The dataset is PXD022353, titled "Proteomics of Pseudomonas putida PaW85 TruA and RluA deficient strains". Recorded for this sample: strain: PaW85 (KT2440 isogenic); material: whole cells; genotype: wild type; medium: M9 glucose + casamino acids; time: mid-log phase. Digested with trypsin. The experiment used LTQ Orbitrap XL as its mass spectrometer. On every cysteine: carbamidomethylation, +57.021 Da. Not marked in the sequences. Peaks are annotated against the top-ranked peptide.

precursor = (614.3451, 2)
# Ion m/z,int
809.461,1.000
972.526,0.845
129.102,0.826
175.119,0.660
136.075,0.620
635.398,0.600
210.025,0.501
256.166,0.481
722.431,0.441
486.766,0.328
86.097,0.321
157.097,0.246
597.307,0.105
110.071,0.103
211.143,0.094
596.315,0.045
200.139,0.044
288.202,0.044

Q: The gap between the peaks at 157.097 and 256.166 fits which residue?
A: Difference 99.069, in line with valine (V) (residue mass 99.068).

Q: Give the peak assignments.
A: 175.119 is y1 | 288.202 is y2 | 635.398 is y5 | 722.431 is y6 | 809.461 is y7 | 972.526 is y8 | 486.766 is y8^2 | 157.097 is b2 | 256.166 is b3 | 129.102 is a2 | 86.097 is immonium L/I | 110.071 is immonium H | 136.075 is immonium Y

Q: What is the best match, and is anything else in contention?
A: VGVYSSPHLLR
Match confidence: confident
Close rivals: none close

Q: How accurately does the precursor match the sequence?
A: The error is -1.2 ppm relative to the theoretical m/z of 614.3459.